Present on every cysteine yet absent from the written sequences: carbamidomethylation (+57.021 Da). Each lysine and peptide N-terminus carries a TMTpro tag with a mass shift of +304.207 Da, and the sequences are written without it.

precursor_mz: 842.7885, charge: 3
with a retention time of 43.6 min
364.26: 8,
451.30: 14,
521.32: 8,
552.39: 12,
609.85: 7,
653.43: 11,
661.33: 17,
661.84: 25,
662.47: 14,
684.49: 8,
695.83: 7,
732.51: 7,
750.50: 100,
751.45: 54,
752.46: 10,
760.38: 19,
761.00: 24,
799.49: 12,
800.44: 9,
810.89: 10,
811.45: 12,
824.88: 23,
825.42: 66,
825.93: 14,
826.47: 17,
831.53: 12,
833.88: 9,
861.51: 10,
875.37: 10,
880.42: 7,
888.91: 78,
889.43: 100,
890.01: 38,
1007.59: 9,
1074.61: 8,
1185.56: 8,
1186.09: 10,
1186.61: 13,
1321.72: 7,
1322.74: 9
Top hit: RELEIESQTEEQPTTK (0.99)
PTMs: only the fixed ones
Chemical formula: C95[13C]14H182N24[15N]4O39
Calculated mass: 2525.3470 Da
Share of listed intensity explained: 45%
Protein: U3 small nucleolar RNA-associated protein 6 homolog (UTP6, Q9NYH9)
Position in protein: 280-295
Organism: Homo sapiens
Observed mass: 2525.344 Da
Residues the ladder does not order: R1-E6, S7-T9
Fragment assignments:
m/z 451.30: y1
m/z 552.39: y2
m/z 653.43: y3
m/z 750.50: y4
m/z 1007.59: y6
m/z 1074.61: b6
m/z 695.83: b9 2+
m/z 760.38: b10 2+
m/z 824.88: b11 2+
m/z 889.43: b12 2+
m/z 732.51: y4-H2O
m/z 861.51: y5-NH3
m/z 751.45: y4 isotope

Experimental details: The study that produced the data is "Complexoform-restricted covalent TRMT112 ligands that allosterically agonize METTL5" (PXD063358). The sample was obtained from Homo sapiens. Chemical proteomic (activity-based protein profiling) study of bicyclopyrrolidine acrylamide stereoprobes to find proteins they engage stereoselectively in human cancer cells, leading to a TRMT112 ligand that acts only in the METTL5 complex. These runs are fractions of one TMT multiplex from protein-directed ABPP in Ramos cells pretreated with non-alkyne competitors or DMSO and then with stereomatched alkyne probes. Ramos cells treated with competitors (50 µM, 3 h) then alkyne probes (10 µM, 1 h); lysate click-conjugated to biotin-azide, streptavidin-enriched, on-bead trypsin digest, TMT labelled, fractionated; C18 nanoLC, Orbitrap MS3-based TMT quantification. Sample conditions: strain: Ramos; material: cells; extract: streptavidin enrichment of probe-labelled proteins (protein-directed ABPP); method: TMT multiplex, MS3, Orbitrap; multiplexed conditions: DMSO or competitors FWG-1A, FWG-1B, FWG-2A, FWG-2B (50 µM, 3 h) followed by alkyne probes FWG-3A, FWG-3B, FWG-4A, FWG-4B (10 µM, 1 h); fraction: 04. Proteins were cut into peptides with trypsin. Acquired with CID fragmentation. The fragment scans are low resolution (about ±0.5 m/z).